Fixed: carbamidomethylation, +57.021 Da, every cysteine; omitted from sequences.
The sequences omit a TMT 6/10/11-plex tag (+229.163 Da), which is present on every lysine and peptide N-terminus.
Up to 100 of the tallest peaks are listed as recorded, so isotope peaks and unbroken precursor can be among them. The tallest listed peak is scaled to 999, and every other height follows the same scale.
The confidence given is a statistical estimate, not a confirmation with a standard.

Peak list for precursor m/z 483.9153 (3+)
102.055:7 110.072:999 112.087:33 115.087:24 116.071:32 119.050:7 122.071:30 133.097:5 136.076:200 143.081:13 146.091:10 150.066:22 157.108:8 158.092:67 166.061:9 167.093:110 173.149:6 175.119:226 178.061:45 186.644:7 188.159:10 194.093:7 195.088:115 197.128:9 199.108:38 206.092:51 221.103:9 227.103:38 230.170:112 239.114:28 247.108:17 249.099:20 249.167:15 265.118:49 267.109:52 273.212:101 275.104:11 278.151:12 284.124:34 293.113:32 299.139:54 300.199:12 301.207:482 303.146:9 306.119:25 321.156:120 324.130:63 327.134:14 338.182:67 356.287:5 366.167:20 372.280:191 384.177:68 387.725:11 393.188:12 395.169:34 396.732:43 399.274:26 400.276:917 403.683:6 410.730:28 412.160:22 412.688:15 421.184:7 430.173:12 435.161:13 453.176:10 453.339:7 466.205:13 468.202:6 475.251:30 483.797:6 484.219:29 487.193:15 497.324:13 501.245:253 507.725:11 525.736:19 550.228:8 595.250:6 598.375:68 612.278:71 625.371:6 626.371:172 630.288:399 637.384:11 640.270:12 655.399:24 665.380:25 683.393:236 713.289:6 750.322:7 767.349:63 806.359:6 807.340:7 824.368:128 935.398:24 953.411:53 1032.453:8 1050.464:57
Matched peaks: 175.119: y1 +R | 338.182: y2 +Y | 501.245: y3 +Y | 630.288: y4 +E | 767.349: y5 +H | 384.177: y5++ | 824.368: y6 +G | 412.688: y6++ | 953.411: y7 +E | 1050.464: y8 +P | 525.736: y8++ | 301.207: b1 +A | 400.276: b2 +V | 497.324: b3 +P | 626.371: b4 +E | 683.393: b5 +G | 410.730: b6++ +H | 475.251: b7++ +E | 157.108: y1-H2O | 158.092: y1-NH3 | 321.156: y2-NH3 | 612.278: y4-H2O | 750.322: y5-NH3 | 806.359: y6-H2O | 807.340: y6-NH3 | 403.683: y6-H2O++ | 935.398: y7-H2O | 468.202: y7-H2O++ | 1032.453: y8-H2O | 665.380: b5-H2O | 273.212: a1 | 372.280: a2 | 598.375: a4 | 655.399: a5 | 167.093: internal GH-CO | 195.088: internal GH | 197.128: internal VP | 199.108: internal PE-CO | 227.103: internal PE | 239.114: internal HE-CO | 249.099: internal HE-H2O | 265.118: internal EY-CO | 267.109: internal HE | 275.104: internal EY-H2O | 284.124: internal PEG | 293.113: internal EY | 299.139: internal YY-CO | 306.119: internal EGH-H2O | 324.130: internal EGH | 327.134: internal YY | 412.160: internal HEY-H2O | 421.184: internal PEGH | 430.173: internal HEY | 453.176: internal EGHE | 487.193: internal GHEY | 550.228: internal PEGHE | 713.289: internal PEGHEY | 102.055: imm E | 110.072: imm H | 112.087: imm R-NH3 | 136.076: imm Y | 230.170: whole tag
Ranked matches:
1) AVPEGHEYYR	99%
Calculated monoisotopic mass: 1448.7251 Da | Precursor error: -0.7 ppm | Backbone bonds with an ion: 9 of 9 | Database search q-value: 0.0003

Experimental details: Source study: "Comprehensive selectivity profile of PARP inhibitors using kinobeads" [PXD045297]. The material is from Homo sapiens. For digestion, trypsin was used.